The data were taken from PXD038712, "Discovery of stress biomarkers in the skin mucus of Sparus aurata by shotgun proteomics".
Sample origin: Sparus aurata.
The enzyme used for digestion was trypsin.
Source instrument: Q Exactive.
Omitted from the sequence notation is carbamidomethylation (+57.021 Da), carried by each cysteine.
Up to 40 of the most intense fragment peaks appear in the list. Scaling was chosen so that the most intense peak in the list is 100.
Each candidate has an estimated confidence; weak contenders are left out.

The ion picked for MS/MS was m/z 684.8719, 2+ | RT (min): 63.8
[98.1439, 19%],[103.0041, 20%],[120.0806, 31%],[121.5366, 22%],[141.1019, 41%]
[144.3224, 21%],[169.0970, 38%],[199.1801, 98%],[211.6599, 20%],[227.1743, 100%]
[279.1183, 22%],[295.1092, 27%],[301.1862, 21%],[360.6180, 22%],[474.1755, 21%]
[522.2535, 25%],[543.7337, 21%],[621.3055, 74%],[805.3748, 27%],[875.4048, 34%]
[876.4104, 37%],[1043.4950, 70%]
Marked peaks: 141.1019 internal PA-CO, 169.0970 internal PA, 199.1801 a2, 227.1743 b2, 522.2535 y10++, 875.4048 y8, 876.4104 y8 iso1, 1043.4950 y10
ID: LLVPAAEGEDNLK [0.90]
Elemental formula: C60H101N15O21
Precursor mass error: -0.3 ppm
Matched intensity: 55%
Measured neutral mass: 1367.729 Da